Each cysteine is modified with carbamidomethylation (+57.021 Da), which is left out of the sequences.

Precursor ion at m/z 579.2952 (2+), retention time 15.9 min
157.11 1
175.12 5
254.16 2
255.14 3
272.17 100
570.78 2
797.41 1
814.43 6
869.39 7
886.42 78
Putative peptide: RNVIQCDPR
Reliability: 90%
Calculated mass: 1156.5771 Da
Intensity explained: 97%
Identified fragments: 157.11 = y1-H2O, 175.12 = y1, 254.16 = y2-H2O, 255.14 = y2-NH3, 272.17 = y2, 570.78 = prec-NH3++, 869.39 = b7-NH3, 886.42 = b7

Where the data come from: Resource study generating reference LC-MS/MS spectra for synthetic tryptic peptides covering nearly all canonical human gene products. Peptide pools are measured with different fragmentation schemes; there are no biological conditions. Experimental condition: run type: standard. Tandem mass spectra were obtained by HCD. Sample: chemically synthesised peptides.